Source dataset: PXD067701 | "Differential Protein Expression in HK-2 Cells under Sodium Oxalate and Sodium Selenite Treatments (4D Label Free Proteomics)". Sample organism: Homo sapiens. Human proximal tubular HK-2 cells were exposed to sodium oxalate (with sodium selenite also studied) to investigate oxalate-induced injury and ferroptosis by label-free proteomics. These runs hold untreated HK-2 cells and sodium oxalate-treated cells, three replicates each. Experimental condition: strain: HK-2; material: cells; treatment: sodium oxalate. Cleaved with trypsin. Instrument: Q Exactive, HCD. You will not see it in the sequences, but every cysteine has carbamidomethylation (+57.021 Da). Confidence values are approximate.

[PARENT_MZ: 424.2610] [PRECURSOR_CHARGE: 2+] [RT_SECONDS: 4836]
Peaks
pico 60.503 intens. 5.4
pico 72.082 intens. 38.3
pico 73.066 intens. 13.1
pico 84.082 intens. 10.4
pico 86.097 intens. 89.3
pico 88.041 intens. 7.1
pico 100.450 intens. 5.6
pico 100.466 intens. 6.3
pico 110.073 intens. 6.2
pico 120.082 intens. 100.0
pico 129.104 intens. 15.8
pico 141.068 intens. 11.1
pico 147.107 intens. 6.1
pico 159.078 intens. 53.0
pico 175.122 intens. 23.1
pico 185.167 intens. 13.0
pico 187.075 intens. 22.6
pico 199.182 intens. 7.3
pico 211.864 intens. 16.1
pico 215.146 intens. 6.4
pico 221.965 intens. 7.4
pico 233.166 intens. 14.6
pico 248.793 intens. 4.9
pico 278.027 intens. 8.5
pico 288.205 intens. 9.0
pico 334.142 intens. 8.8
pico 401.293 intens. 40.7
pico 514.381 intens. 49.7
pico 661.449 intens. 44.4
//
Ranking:
1. DAFLLLR	secure, 98%
Mods: none
Calculated mass: 846.4963 Da
Cleavages seen: 5 of 6
Protein match: Syntaxin-16 (STX16, O14662)
Location: 8-14
Cleavage: one end was not made by the enzyme
Order taken from the database: D1-A2
Peak annotations:
| m/z | ion |
|---|---|
| 86.097 | immonium L/I |
| 88.041 | a(1) |
| 120.082 | immonium F |
| 159.078 | a(2) |
| 175.122 | y(1) |
| 187.075 | b(2) |
| 288.205 | y(2) |
| 334.142 | b(3) |
| 401.293 | y(3) |
| 514.381 | y(4) |
| 661.449 | y(5) |